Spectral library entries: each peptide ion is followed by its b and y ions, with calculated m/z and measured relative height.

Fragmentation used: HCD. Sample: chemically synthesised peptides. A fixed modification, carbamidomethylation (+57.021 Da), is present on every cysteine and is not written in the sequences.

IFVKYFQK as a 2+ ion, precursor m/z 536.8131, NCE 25
'147.11','18' (y1);'261.16','61' (b2);'275.17','3' (y2);'360.23','10' (b3);'406.74','23' (y6++);'422.24','7' (y3);'480.27','64' (y7++);'488.32','3' (b4);
'585.30','26' (y4);'651.39','4' (b5);'713.40','42' (y5);'798.45','6' (b6);'812.47','100' (y6);'926.51','16' (b7);'959.53','21' (y7)

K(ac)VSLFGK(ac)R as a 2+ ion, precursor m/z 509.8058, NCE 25
'175.12','3' (y1);'270.18','39' (b2);'357.21','10' (b3);'402.25','14' (y3);'470.30','4' (b4);'549.31','21' (y4);'617.37','2' (b5);'662.40','10' (y5);
'749.43','100' (y6);'848.50','6' (y7)

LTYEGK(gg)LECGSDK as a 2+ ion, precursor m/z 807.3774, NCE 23
'147.11','7' (y1);'215.14','9' (b2);'262.14','5' (y2);'406.19','15' (y4);'507.24','15' (b4);'566.22','20' (y5);'618.78','8' (y10++);'695.27','23' (y6);
'700.31','100' (y11++);'750.84','40' (y12++);'806.40','22' (b6);'808.35','39' (y7);'919.49','11' (b7);'1048.53','15' (b8);'1050.49','12' (y8);'1107.51','51' (y9);
'1208.56','5' (b9);'1236.55','24' (y10);'1352.62','5' (b11);'1399.62','14' (y11);'1467.64','6' (b12)

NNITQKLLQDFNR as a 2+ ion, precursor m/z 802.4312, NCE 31
'175.12','11' (y1);'289.16','12' (y2);'436.23','31' (y3);'517.29','2' (y8++);'551.26','45' (y4);'631.85','8' (y10++);'679.32','74' (y5);'688.39','2' (y11++);
'699.38','13' (b6);'745.41','27' (y12++);'792.40','94' (y6);'812.46','8' (b7);'905.48','100' (y7);'925.55','7' (b8);'1033.58','3' (y8);'1053.61','4' (b9);
'1168.63','3' (b10);'1262.69','2' (y10)

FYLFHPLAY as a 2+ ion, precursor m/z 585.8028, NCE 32
'182.08','68' (y1);'253.12','25' (y2);'311.14','59' (b2);'354.68','2' (b5++);'366.20','3' (y3);'424.22','13' (b3);'463.26','100' (y4);'495.27','16' (b8++);
'571.29','3' (b4);'600.31','25' (y5);'708.35','21' (b5);'747.38','21' (y6);'805.40','7' (b6);'860.47','74' (y7);'918.49','12' (b7);'989.52','12' (b8);
'1023.53','30' (y8)

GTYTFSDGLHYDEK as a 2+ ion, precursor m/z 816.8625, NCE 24
'147.11','12' (y1);'159.08','6' (b2);'276.16','48' (y2);'322.14','10' (b3);'391.18','21' (y3);'423.19','34' (b4);'532.24','4' (y9++);'554.25','35' (y4);
'570.26','7' (b5);'605.77','18' (y10++);'656.30','58' (y11++);'657.29','5' (b6);'691.30','38' (y5);'737.83','80' (y12++);'772.31','7' (b7);'788.35','9' (y13++);
'804.39','7' (y6);'829.34','2' (b8);'861.41','45' (y7);'942.42','5' (b9);'976.44','31' (y8);'1063.47','100' (y9);'1079.48','21' (b10);'1210.54','72' (y10);
'1242.54','12' (b11);'1311.59','42' (y11);'1357.57','35' (b12);'1474.65','7' (y12);'1486.61','10' (b13)

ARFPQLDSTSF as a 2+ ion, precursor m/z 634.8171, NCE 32
'166.09','89' (y1);'228.15','21' (b2);'253.12','91' (y2);'300.67','14' (b5++);'354.17','5' (y3);'357.21','9' (b6++);'375.21','20' (b3);'414.72','15' (b7++);
'441.20','1' (y4);'458.24','7' (b8++);'472.27','4' (b4);'508.76','2' (b9++);'600.33','70' (b5);'713.41','37' (b6);'828.44','100' (b7);'894.42','1' (y8);
'915.47','34' (b8);'1016.52','36' (b9);'1041.49','4' (y9);'1103.55','18' (b10)

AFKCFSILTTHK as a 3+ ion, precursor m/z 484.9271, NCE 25
'147.11','7' (y1);'219.11','8' (b2);'243.64','5' (y4++);'284.17','10' (y2);'300.18','26' (y5++);'356.72','8' (y6++);'371.17','14' (b6++);'385.22','13' (y3);
'400.24','3' (y7++);'427.72','6' (b7++);'486.27','76' (y4);'507.24','3' (b4);'553.79','7' (y9++);'599.35','100' (y5);'617.83','45' (y10++);'653.83','3' (b11++);
'654.31','5' (b5);'691.37','13' (y11++);'712.44','23' (y6);'741.34','38' (b6);'799.47','6' (y7);'854.42','28' (b7);'946.54','2' (y8);'967.51','1' (b8);
'1106.57','4' (y9)

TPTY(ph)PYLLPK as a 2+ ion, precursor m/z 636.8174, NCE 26
'147.11','6' (y1);'199.11','14' (b2);'244.17','79' (y2);'300.16','3' (b3);'357.25','13' (y3);'470.33','2' (y4);'537.77','29' (y8++);'543.19','19' (b4);
'586.29','100' (y9++);'730.45','35' (y6);'803.30','3' (b6);'916.39','12' (b7);'973.48','13' (y7);'1029.47','64' (b8);'1074.53','21' (y8);'1171.58','3' (y9)

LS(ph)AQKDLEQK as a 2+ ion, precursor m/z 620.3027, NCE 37
'147.11','66' (y1);'275.17','60' (y2);'380.71','9' (y6++);'404.21','21' (y3);'444.74','6' (y7++);'480.26','2' (y8++);'483.22','2' (b8++);'517.30','60' (y4);
'632.33','100' (y5);'760.42','93' (y6);'888.48','20' (y7);'959.52','6' (y8)